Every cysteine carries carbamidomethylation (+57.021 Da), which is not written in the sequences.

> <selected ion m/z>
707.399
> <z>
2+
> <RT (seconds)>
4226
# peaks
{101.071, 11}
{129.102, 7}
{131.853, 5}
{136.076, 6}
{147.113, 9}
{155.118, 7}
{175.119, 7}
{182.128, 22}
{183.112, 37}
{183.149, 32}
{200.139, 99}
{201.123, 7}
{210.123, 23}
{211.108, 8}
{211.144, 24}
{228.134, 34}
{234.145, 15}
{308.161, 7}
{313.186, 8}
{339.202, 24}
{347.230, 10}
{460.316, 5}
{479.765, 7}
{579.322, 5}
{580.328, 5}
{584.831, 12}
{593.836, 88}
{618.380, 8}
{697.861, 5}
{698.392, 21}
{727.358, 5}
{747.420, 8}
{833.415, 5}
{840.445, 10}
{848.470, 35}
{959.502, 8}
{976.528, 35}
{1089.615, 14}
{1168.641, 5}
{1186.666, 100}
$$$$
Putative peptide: QVPLQTESALLSK
Match confidence: 0.99
Other possibilities: none
Mods: none
Elemental formula: C62H108N16O21
Monoisotopic mass: 1412.7875 Da
Bonds covered: 10 of 12
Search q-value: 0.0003
Source protein: Uncharacterized protein (AXG93_3556s1030, A0A176WJB8)
Residues whose order the peaks leave open: Q1-V2, S8-A9
Fragment annotation: 1186.666 y11+ | 200.139 a2+ | 593.836 y11++ | 183.112 LS-H2O internal | 976.528 y9+ | 848.470 y8+ | 228.134 b2+ | 183.149 PL-CO internal | 339.202 PLQ internal | 211.144 PL internal | 210.123 b2-H2O+ | 698.392 parent-H2O++ | 234.145 y2+ | 1089.615 y10+ | 584.831 y11-H2O++ | 101.071 a1+ | 347.230 y3+ | 147.113 y1+ | 959.502 y9-NH3+ | 618.380 y6+ | 211.108 b2-NH3+ | 747.420 y7+ | 201.123 LS internal | 129.102 y1-H2O+ | 479.765 y9-H2O++ | 308.161 b3-NH3+ | 460.316 y4+

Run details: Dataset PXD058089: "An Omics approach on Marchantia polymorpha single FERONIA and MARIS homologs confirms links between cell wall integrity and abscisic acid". Species: Marchantia polymorpha. Experimental condition: run type: fraction series; material: thallus with rhizoids; pooled conditions: Tak-1, Tak-2, Mpfer-1, Mpmri-1; extract: strong cation exchange fractionation; fraction: SCX fraction 5. Digestion: trypsin. MS2 spectra: HCD, acquired on Q Exactive Plus.